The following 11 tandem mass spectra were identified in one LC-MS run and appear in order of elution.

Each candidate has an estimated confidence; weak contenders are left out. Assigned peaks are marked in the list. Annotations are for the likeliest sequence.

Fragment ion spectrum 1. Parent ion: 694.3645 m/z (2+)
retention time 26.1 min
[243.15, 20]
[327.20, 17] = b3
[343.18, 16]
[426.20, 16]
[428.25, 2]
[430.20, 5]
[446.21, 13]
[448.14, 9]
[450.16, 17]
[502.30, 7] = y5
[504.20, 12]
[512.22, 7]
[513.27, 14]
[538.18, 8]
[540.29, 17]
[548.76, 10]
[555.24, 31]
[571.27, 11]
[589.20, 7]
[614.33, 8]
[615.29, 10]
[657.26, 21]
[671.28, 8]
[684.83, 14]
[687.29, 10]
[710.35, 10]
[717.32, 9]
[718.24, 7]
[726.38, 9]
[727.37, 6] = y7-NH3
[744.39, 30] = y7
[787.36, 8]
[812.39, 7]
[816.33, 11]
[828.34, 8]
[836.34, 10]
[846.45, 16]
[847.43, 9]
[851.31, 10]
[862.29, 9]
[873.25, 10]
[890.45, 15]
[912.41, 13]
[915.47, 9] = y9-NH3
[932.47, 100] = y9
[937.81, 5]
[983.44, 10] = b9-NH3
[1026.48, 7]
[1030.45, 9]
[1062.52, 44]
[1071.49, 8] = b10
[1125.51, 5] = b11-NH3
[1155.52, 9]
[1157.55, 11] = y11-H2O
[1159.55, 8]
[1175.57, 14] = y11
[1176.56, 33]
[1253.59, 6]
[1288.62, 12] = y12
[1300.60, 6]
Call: VINESTNQNAAVK
Chance of being right: 99%
Chemical formula: C57H98N18O22; Calculated mass: 1386.7103 Da; Precursor error: +3.0 ppm; Taxon: Escherichia coli

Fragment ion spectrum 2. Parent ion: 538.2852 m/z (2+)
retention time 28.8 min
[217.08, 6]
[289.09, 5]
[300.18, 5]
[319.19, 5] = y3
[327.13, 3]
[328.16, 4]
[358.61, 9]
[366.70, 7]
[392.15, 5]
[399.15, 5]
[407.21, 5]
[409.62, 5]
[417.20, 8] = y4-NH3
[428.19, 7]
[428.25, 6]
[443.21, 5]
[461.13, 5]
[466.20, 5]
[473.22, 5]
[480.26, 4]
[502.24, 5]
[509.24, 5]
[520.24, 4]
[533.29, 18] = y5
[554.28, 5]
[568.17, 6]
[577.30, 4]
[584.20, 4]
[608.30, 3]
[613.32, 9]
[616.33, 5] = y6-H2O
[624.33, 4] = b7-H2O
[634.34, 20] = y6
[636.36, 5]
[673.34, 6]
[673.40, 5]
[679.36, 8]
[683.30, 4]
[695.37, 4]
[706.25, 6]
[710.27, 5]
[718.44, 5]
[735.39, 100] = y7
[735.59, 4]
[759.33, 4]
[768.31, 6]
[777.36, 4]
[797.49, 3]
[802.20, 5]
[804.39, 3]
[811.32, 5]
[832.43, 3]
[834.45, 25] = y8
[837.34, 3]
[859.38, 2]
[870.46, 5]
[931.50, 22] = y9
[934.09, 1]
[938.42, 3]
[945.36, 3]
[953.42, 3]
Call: GSPVTTVDTAK
Chance of being right: 99%
Chemical formula: C45H78N12O18; Calculated mass: 1074.5557 Da; Precursor error: +0.1 ppm; Taxon: Escherichia coli

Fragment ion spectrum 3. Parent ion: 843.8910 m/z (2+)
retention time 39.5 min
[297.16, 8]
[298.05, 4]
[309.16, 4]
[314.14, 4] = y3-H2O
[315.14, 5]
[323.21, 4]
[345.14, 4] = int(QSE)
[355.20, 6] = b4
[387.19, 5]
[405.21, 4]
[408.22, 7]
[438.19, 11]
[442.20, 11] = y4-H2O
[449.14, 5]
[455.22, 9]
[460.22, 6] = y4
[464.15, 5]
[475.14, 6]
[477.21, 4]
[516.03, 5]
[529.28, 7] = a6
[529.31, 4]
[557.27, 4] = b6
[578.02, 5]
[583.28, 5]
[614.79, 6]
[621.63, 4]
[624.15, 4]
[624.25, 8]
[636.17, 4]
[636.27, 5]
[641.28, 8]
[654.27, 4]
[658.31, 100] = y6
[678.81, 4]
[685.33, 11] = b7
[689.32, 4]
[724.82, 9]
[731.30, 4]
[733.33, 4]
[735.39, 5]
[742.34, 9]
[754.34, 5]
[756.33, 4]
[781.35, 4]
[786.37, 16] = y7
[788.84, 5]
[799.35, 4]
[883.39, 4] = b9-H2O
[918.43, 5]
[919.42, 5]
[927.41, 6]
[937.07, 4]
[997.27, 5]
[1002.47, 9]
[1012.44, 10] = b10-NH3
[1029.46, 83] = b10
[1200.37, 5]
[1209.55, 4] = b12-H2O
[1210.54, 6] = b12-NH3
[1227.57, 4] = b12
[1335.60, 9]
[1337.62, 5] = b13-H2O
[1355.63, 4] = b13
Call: LGPSAMQSEQPTQQQG
Chance of being right: 90%
Chemical formula: C68H111N21O27S; Calculated mass: 1685.7679 Da; Precursor error: -0.3 ppm; Taxon: Escherichia coli

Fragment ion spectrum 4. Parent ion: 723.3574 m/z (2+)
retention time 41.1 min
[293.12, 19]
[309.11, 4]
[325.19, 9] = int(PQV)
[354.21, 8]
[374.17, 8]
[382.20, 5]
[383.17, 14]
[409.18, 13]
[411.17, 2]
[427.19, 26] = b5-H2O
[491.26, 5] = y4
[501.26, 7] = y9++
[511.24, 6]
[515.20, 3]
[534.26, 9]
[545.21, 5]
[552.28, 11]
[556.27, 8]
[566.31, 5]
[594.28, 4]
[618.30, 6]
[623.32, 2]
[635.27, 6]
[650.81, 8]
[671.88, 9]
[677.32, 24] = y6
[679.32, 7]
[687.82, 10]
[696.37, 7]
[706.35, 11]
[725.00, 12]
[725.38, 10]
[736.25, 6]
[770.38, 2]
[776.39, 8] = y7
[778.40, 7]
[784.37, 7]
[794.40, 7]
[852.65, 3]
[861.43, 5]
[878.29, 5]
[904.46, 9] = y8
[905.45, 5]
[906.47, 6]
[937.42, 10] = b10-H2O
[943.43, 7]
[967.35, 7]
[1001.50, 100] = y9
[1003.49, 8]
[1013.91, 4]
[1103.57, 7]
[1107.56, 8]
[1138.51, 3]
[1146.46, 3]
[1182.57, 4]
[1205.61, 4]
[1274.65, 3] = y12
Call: GNATTPQVADAIC[Carbamidomethyl]K
Chance of being right: 90%
Chemical formula: C59H100N18O22S; Calculated mass: 1444.6980 Da; Precursor error: +1.5 ppm; Taxon: Escherichia coli

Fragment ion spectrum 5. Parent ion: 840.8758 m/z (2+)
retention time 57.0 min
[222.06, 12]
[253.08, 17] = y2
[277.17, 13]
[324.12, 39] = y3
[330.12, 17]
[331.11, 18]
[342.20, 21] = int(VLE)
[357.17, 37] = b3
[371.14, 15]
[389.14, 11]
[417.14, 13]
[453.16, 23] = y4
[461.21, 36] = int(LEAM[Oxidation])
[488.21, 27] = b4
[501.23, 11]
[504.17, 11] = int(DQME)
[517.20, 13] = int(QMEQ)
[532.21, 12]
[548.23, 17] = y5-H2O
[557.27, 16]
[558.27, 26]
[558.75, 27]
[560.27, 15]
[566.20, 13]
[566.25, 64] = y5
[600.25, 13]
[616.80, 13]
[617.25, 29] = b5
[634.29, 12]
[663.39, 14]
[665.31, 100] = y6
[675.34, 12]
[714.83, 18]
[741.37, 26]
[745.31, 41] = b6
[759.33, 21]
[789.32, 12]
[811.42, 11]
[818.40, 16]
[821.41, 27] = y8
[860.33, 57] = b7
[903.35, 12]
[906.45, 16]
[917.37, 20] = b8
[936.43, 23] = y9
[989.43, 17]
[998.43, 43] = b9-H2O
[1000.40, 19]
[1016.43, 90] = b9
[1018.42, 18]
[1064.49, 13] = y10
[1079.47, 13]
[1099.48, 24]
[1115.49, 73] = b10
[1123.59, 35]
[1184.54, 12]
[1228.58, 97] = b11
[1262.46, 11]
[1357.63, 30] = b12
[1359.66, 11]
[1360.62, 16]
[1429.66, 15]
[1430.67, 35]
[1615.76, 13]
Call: LDQMEQDGVVLEAM[Oxidation]S
Chance of being right: 99%
Chemical formula: C68H113N17O28S2; Calculated mass: 1679.7382 Da; Precursor error: -0.7 ppm; Taxon: Escherichia coli

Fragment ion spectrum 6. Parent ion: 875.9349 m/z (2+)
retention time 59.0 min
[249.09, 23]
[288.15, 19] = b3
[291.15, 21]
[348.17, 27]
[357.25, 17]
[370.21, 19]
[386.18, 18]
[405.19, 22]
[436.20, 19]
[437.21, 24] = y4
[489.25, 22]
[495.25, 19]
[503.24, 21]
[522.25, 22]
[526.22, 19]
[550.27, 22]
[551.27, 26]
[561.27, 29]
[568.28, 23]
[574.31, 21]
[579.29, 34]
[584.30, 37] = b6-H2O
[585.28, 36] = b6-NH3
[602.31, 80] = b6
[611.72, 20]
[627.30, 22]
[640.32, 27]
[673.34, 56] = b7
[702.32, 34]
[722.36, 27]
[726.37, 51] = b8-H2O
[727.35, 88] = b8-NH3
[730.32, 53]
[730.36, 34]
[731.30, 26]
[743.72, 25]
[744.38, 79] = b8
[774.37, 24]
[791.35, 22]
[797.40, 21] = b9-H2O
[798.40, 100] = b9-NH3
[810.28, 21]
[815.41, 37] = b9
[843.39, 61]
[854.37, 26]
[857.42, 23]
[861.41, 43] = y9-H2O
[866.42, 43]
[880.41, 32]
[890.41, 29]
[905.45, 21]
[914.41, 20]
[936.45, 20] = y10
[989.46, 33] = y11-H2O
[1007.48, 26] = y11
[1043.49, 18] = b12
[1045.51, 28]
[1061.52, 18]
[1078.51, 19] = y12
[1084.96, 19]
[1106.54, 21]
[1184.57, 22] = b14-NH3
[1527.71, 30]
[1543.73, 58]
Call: SLSVNTAAAGGNASLM[Oxidation]TIG
Chance of being right: 90%
Chemical formula: C71H123N21O28S; Calculated mass: 1749.8567 Da; Precursor error: -0.8 ppm; Taxon: Escherichia coli

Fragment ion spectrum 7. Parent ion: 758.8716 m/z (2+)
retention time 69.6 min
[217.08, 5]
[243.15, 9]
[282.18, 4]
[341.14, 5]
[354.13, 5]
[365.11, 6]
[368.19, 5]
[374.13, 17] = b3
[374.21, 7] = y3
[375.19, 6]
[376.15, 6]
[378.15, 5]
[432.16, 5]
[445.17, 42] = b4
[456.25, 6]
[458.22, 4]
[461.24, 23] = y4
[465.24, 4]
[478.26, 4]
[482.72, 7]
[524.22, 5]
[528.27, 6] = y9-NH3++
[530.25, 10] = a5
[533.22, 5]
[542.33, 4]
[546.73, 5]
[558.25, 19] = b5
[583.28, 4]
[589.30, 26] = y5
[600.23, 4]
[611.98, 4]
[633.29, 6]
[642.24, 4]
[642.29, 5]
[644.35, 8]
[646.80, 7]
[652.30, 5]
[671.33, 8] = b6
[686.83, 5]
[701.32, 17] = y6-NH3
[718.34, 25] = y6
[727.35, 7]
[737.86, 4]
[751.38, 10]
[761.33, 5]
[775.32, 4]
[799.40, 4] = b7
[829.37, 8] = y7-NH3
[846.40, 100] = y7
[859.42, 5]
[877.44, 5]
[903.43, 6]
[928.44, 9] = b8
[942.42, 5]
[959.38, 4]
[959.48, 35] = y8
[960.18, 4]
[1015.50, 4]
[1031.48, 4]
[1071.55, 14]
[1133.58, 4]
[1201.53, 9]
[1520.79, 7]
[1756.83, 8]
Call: [Gln->pyro-Glu]-QFDALLQEQSAQR
Chance of being right: 99%
Chemical formula: C65H101N19O23; Calculated mass: 1515.7318 Da; Precursor error: -2.1 ppm; Taxon: Escherichia coli

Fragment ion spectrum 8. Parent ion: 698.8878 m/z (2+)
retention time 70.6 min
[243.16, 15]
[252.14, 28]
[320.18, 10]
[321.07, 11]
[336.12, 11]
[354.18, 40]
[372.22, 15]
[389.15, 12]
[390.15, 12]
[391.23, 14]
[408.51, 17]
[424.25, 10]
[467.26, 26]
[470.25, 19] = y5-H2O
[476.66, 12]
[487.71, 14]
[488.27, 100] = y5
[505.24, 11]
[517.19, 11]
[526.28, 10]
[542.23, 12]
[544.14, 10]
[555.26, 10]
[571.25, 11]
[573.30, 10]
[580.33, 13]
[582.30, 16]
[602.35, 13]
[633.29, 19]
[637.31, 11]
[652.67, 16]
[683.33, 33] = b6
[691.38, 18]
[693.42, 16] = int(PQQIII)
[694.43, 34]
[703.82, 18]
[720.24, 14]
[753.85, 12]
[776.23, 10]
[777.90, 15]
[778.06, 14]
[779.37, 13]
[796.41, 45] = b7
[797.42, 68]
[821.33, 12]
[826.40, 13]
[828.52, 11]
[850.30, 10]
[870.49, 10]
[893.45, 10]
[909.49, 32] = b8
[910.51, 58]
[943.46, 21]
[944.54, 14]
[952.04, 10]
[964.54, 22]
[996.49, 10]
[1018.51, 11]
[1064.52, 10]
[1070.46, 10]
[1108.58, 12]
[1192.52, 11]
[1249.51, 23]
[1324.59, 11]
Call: SEPQQIIIPATLS
Chance of being right: 90%
Chemical formula: C62H105N15O21; Calculated mass: 1395.7609 Da; Precursor error: +0.1 ppm; Taxon: Escherichia coli

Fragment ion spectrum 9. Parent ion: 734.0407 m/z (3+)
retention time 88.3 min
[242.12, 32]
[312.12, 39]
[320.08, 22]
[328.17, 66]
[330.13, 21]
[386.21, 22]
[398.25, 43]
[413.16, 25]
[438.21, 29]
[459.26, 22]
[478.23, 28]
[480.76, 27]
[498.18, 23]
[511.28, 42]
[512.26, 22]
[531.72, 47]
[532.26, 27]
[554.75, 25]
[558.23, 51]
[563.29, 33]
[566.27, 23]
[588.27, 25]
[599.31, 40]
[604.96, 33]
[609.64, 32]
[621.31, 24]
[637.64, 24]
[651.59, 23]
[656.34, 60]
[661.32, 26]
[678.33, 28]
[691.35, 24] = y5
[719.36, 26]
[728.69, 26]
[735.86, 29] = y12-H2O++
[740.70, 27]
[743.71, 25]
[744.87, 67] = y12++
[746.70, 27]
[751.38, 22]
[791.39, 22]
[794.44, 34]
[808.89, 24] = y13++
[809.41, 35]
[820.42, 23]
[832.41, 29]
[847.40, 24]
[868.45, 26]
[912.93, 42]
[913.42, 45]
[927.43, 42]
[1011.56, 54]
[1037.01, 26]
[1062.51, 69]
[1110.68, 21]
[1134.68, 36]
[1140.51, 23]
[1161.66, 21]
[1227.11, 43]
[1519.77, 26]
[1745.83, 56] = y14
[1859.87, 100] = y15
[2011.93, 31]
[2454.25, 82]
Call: AGVLNEQQAQELIDHFIM[Oxidation]K
Chance of being right: 90%
Chemical formula: C96H154N26O31S; Calculated mass: 2199.0994 Da; Precursor error: +0.4 ppm; Taxon: Escherichia coli

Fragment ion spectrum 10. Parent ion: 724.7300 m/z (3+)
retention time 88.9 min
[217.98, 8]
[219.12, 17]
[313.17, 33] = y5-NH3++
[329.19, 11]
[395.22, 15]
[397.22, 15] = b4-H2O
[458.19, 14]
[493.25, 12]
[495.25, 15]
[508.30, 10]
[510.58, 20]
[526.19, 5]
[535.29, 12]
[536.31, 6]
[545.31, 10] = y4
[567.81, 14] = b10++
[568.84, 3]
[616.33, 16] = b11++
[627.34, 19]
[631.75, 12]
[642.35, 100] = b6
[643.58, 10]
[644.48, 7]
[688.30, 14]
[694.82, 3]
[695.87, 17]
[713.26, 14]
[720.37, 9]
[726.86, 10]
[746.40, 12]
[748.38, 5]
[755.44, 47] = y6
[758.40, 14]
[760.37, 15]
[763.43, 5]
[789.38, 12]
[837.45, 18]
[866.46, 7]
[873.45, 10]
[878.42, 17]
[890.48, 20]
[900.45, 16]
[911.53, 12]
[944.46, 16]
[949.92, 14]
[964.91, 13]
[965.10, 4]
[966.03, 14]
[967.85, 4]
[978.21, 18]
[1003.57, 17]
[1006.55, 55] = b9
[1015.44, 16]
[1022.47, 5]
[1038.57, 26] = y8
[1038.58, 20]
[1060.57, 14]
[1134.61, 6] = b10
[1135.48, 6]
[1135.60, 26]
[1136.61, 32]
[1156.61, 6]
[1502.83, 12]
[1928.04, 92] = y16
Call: MIIGNIHNLQPWLPQELR
Chance of being right: 90%
Chemical formula: C99H158N28O25S; Calculated mass: 2171.1674 Da; Precursor error: +0.4 ppm; Taxon: Escherichia coli

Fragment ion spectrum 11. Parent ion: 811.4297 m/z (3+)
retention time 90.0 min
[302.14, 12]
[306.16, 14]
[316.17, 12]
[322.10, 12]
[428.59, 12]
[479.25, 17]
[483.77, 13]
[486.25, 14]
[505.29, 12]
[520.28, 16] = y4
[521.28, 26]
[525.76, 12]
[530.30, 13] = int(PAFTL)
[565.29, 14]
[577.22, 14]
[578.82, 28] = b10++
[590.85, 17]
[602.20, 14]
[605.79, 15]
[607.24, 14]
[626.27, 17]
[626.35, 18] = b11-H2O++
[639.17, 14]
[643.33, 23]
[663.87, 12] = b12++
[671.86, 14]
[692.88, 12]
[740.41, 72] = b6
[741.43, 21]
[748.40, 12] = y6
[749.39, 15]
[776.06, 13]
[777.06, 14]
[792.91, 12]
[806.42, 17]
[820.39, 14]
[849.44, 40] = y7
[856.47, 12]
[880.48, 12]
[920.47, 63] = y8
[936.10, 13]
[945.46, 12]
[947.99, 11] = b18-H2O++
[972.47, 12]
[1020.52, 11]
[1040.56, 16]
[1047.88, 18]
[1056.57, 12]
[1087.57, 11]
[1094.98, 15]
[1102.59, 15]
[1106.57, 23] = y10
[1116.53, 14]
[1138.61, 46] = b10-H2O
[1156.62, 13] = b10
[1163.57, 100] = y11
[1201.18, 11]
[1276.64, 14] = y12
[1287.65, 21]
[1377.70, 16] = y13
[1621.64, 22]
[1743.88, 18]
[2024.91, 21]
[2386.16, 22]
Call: LRGWQVPAFTLGGEATDIVVM[Oxidation]R
Chance of being right: 90%
Chemical formula: C109H174N30O31S; Calculated mass: 2431.2682 Da; Precursor error: -0.4 ppm

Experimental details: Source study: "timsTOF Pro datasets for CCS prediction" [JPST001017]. The origin of the sample is Escherichia coli. Tryptic digest of Escherichia coli proteins was fractionated by strong cation exchange (SCX) StageTips and measured on a trapped ion mobility instrument. The data serve to test a model that predicts peptide collision cross section (CCS) values. Tryptic digest of E. coli proteins, SCX StageTip fractionation, LC-MS/MS on timsTOF Pro with trapped ion mobility. Experimental condition: run type: fraction series; extract: tryptic digest, SCX StageTip fractionation; fraction: SCX fraction 2. Digestion: trypsin. The instrument in this experiment was timsTOF Pro.